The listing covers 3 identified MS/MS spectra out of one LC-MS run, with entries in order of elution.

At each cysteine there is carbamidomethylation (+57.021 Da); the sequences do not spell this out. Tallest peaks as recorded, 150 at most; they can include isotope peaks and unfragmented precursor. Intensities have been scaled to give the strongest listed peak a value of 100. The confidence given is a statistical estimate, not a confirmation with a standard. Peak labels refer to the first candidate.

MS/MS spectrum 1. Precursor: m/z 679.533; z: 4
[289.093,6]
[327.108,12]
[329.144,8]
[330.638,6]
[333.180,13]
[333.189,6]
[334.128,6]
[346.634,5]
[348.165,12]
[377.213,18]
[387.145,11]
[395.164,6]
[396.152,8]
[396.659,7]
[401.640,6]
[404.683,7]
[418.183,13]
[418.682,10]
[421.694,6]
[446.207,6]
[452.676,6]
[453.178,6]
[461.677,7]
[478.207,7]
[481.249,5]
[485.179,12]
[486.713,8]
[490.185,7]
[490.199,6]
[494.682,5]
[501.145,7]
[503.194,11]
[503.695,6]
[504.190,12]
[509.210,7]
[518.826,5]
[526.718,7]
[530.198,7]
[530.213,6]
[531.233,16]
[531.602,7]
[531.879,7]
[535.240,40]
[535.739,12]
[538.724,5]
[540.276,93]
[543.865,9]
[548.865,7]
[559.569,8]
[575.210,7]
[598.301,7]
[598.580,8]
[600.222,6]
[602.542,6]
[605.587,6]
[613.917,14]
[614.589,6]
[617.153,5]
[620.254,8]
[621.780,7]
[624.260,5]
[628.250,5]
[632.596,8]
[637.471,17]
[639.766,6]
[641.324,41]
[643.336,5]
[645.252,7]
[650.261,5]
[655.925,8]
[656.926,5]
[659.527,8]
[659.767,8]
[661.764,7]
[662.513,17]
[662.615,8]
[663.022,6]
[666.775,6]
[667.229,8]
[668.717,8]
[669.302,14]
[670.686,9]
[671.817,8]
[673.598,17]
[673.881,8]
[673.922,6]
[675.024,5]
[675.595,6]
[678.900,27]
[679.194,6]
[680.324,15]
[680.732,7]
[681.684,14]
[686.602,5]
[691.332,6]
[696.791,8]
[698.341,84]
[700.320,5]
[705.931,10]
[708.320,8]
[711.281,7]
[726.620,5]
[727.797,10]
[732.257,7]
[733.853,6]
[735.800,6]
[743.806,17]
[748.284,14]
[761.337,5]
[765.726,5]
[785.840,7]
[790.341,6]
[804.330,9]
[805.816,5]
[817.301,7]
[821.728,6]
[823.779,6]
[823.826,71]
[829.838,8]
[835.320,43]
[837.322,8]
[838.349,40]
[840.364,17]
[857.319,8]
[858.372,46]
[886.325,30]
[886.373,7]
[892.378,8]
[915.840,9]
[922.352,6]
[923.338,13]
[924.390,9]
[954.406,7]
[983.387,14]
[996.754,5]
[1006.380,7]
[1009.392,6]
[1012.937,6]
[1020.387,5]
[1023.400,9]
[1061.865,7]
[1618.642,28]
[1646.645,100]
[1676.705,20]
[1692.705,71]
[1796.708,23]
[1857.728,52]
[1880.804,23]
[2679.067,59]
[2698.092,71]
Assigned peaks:
y3: 377.213
y4: 540.276
y5: 641.324
y6: 698.341
y7: 858.372
y8^2: 486.713
y9^2: 535.240
y15: 1692.705
y17: 1880.804
y19^2: 1012.937
b4: 531.233
b6: 748.284
b7: 835.320
b8: 922.352
b8^2: 461.677
b9: 1023.400
b14^2: 743.806
b15: 1646.645
b15^2: 823.826
b17: 1857.728
b18^2: 1009.392
y7-H2O: 840.364
y8-H2O: 954.406
y8-NH3^2: 478.207
y9-NH3^2: 526.718
y15-NH3^2: 838.349
b7-H2O: 817.301
b8-H2O^2: 452.676
b9-NH3: 1006.380
b9-H2O^2: 503.194
a15: 1618.642
precursor-H2O^4: 675.024
int(CQ): 289.093
int(PNCGT): 530.198
b8-H2O^2 isotope: 453.178
b9-H2O^2 isotope: 503.695
y9^2 isotope: 535.739
ID: KCQNCGSSTPGHTACPNCGTYTTR
Certainty: 0.99
Elemental formula: C105H167N37O40S4 | Protein: Large ribosomal subunit protein bL32 (rpmF, B2UMG0) | Position in protein: 29-52 | Order not fixed by the main ion series: K1-N4, P10-A14, T22-R24

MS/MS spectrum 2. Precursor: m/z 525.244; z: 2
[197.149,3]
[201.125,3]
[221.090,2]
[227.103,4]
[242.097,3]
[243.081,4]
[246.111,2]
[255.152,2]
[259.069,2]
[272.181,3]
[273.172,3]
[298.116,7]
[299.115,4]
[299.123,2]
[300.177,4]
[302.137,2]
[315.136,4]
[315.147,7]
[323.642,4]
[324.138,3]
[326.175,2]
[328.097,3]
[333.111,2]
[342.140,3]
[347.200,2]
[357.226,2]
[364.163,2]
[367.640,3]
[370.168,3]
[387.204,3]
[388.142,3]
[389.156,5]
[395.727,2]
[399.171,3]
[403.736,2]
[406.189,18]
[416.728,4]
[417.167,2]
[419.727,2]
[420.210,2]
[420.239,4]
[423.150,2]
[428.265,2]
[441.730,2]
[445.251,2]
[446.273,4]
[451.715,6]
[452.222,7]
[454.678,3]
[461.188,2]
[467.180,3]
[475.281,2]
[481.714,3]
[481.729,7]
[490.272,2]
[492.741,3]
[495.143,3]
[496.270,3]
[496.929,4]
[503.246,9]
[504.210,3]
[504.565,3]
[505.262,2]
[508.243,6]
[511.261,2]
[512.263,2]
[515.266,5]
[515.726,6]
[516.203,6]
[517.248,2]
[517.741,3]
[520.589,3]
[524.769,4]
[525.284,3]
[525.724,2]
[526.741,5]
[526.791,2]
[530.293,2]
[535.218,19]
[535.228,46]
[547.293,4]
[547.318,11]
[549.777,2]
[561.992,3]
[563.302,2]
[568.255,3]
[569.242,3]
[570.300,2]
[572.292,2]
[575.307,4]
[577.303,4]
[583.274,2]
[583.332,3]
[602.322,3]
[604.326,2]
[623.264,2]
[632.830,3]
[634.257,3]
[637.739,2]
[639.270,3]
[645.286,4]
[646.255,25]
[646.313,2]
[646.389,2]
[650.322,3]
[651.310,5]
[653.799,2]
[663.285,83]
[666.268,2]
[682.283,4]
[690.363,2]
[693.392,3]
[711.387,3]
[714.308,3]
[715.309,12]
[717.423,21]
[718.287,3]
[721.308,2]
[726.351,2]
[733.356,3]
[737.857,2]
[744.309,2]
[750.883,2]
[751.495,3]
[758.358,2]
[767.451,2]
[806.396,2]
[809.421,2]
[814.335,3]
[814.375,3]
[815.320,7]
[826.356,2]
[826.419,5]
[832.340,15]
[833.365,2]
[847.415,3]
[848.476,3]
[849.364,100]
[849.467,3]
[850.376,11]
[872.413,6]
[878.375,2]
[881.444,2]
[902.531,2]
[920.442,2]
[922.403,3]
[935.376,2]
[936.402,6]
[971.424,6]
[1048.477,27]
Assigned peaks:
y3: 406.189
y4: 535.228
y5: 663.285
y6: 849.364
y7^2: 481.729
b2: 201.125
b3: 387.204
b4: 515.266
y3-NH3: 389.156
y5-H2O: 645.286
y5-NH3: 646.255
y6-NH3: 832.340
int(WQ): 315.147
ID: SLWQECAR
Certainty: 0.99
Elemental formula: C44H68N14O14S | Protein: Uncharacterized protein (Amuc_1601, B2ULN4) | Position in protein: 135-142 | Order not fixed by the main ion series: C6-R8

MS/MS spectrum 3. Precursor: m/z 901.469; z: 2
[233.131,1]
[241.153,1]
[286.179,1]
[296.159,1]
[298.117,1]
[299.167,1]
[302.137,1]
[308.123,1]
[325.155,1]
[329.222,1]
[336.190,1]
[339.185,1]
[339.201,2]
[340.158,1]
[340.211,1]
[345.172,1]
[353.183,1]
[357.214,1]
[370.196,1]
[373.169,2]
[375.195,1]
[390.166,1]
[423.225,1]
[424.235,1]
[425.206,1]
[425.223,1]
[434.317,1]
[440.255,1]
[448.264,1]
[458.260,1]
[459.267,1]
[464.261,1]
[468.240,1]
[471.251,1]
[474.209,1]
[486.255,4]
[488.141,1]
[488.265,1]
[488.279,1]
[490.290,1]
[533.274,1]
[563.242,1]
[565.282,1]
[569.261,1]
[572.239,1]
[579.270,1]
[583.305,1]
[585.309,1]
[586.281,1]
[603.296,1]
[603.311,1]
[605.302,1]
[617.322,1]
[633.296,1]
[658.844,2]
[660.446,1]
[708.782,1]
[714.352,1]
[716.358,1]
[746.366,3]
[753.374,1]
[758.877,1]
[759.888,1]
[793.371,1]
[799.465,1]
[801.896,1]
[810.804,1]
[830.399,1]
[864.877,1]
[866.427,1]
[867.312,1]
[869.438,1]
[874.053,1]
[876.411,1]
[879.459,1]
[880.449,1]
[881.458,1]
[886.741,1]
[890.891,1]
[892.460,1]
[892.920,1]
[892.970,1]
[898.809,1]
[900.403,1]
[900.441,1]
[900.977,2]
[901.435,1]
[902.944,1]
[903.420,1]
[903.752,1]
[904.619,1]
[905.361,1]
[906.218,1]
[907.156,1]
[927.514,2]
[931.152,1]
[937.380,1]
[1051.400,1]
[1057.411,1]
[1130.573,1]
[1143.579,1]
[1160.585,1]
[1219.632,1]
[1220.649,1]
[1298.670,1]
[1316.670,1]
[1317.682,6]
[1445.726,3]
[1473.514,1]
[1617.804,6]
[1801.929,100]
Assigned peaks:
y3: 375.195
y4: 488.279
y5: 603.311
y8: 927.514
y8^2: 464.261
y10: 1219.632
y11: 1316.670
y11^2: 658.844
y12: 1445.726
y13^2: 758.877
y14: 1617.804
b3: 286.179
b4: 357.214
b5: 486.255
b6: 583.305
b7: 746.366
y4-NH3: 471.251
y5-NH3: 586.281
y11-H2O: 1298.670
y12-H2O^2: 714.352
b4-H2O: 339.201
b5-H2O: 468.240
a5: 458.260
precursor-H2O^2: 892.460
precursor: 1801.929
a5 isotope: 459.267
ID: ALTAEPYEPVKDLAER
Certainty: 0.90
Elemental formula: C80H128N20O27 | Protein: Putative lipoprotein (Amuc_2001, B2UP41) | Position in protein: 147-162 | Order not fixed by the main ion series: A1-L2, P9-K11, A14-R16

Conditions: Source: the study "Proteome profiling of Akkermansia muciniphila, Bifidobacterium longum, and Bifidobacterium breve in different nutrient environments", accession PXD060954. Sample origin: Akkermansia muciniphila ATCC BAA-835. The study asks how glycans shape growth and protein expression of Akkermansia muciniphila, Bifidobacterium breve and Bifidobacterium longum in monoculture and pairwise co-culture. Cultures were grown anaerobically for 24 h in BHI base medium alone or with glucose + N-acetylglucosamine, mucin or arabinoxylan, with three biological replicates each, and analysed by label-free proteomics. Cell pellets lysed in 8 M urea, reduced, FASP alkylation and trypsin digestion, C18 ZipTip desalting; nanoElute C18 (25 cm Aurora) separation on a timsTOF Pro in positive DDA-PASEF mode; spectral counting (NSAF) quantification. Recorded for this sample: strain: ATCC BAA-835; treatment: monoculture; medium: BHI base medium; material: cell pellet; time: 24 h. Protein cleavage by trypsin. Source instrument: timsTOF Pro.